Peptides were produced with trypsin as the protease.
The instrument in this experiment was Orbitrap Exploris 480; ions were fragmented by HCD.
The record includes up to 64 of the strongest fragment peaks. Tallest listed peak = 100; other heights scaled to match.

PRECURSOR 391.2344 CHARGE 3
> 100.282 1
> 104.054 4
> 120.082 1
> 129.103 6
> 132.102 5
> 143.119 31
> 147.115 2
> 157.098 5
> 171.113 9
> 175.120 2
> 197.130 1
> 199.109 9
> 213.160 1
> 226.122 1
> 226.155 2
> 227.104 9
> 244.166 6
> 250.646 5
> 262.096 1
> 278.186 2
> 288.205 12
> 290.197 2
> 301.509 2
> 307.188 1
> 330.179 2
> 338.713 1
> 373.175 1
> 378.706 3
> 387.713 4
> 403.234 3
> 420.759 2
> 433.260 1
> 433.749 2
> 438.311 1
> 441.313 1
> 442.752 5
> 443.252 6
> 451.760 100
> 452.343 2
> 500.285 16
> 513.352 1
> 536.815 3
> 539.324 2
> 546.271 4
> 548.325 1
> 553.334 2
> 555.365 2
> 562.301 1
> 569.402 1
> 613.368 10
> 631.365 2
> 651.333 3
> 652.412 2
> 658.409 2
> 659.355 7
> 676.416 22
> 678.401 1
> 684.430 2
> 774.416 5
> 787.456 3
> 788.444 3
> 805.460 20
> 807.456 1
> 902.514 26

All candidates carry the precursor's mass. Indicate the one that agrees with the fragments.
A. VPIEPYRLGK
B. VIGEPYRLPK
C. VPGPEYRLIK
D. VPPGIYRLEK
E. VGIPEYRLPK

VGIPEYRLPK (E).

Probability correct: 0.99
Explained peaks: y1 147.12; y2 244.17; y4 513.35; y5 676.42; y5(2+) 338.71; y6 805.46; y6(2+) 403.23; y7 902.51; y7(2+) 451.76; y7(3+) 301.51; y9(2+) 536.82; b2 157.10; y2-H2O 226.16; y6-H2O 787.46; y7-H2O(2+) 442.75; y7-NH3(2+) 443.25; a2 129.10; GI-CO internal 143.12; GI internal 171.11; PE-CO internal 199.11; PE internal 227.10; YRL internal 433.26; PEYR internal 546.27; EYRL internal 562.30; PEYRL internal 659.36